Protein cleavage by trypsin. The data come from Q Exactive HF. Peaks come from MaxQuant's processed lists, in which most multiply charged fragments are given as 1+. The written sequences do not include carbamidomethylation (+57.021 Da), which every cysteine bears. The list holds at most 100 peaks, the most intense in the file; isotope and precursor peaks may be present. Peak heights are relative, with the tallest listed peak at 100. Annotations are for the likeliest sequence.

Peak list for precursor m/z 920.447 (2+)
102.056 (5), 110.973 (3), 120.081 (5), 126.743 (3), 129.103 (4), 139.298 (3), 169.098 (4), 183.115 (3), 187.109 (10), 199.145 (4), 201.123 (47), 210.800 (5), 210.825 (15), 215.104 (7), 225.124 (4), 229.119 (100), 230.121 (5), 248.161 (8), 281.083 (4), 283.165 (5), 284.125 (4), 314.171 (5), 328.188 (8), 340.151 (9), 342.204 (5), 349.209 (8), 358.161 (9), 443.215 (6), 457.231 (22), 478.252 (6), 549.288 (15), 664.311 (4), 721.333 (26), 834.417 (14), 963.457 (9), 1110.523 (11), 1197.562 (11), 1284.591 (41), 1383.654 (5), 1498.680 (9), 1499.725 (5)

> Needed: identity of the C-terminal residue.
Lysine (K)

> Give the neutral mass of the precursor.
1838.879 Da, calculated as (m/z − 1.00728) × 2.

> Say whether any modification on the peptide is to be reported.
No.

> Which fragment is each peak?
y2 +TK 248.161, y3 +T 349.209, y4 +E 478.252, y5 +A 549.288, y6 +D 664.311, y7 +G 721.333, y8 +I 834.417, y9 +E 963.457, y10 +F 1110.523, y11 +S 1197.562, y12 +S 1284.591, y13 +V 1383.654, y14 +D 1498.680, b2 +VE 229.119, b3 +I 342.204, b4 +D 457.231, y1-18 129.103, a2 201.123, internal VS-18 169.098, internal VS 187.109, internal DV 215.104, internal IDV 328.188, internal EID-18 340.151, internal EID 358.161, E immonium 102.056, F immonium 120.081, b2 isotope 230.121

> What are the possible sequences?
VEIDVSSFEIGDAETTK, firm

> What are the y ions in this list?
y2, y3, y4, y5, y6, y7, y8, y9, y10, y11, y12, y13 and y14.

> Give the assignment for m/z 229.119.
The ion b2 accounts for m/z 229.119: the first 2 residues (VE), charge 1+.

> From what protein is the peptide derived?
Polyisoprenoid-binding protein (H16_A3122, Q0K724), residues 73 to 89.

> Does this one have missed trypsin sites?
None were missed.